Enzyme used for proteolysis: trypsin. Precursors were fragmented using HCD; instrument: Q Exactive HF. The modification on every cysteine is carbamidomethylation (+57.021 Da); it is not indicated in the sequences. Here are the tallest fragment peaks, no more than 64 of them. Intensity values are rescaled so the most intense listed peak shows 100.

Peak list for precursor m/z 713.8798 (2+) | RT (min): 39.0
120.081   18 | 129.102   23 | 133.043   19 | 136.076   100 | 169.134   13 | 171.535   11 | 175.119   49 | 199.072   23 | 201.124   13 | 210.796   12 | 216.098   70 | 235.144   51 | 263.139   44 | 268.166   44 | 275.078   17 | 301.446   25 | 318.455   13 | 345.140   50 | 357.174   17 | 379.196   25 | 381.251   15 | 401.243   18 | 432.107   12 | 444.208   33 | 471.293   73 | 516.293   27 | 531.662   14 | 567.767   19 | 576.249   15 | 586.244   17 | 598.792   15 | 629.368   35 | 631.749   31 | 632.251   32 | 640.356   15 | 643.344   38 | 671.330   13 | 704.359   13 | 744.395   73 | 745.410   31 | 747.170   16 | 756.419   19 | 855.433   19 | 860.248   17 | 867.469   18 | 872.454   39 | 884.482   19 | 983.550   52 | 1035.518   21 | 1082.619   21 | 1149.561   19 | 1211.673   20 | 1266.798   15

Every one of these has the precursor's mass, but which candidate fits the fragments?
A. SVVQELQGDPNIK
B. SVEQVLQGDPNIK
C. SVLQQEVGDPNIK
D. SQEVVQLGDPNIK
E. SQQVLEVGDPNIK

D
Count the b and y ions that match: 3 for A, 5 for B, 2 for C, 11 for D and 4 for E.

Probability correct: 99%
Matched peaks: 471.29 y4, 216.10 b2, 983.55 y9, 345.14 b3, 643.34 y6, 444.21 b4, 129.10 y1-H2O, 199.07 b2-NH3, 1082.62 y10, 1035.52 b10-H2O, 1211.67 y11, 756.42 y7, 1149.56 b11-H2O, 884.48 y8, 867.47 y8-NH3, 357.17 internal QEV, 671.33 b6